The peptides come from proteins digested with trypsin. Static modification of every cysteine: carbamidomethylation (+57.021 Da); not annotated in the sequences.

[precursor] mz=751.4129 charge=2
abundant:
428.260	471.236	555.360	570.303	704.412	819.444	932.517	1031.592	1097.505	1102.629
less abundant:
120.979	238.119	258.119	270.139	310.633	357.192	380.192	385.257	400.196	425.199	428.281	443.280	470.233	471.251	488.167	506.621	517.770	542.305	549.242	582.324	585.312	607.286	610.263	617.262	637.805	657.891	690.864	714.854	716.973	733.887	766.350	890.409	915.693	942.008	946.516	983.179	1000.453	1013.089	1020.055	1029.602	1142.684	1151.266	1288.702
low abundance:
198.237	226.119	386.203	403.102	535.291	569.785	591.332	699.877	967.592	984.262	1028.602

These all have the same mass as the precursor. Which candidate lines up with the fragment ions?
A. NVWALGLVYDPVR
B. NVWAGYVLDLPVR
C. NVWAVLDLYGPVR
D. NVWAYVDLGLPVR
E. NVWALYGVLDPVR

Candidate C: NVWAVLDLYGPVR. For the b and y ions, the match counts are 5 for A, 5 for B, 11 for C, 5 for D and 5 for E.

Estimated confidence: secure
Ion assignments: y4+ (428.260) | y5+ (591.332) | y6+ (704.412) | y7+ (819.444) | y8+ (932.517) | y9+ (1031.592) | y10+ (1102.629) | y11+ (1288.702) | b3+ (400.196) | b4+ (471.236) | b5+ (570.303) | int(VWA) (357.192)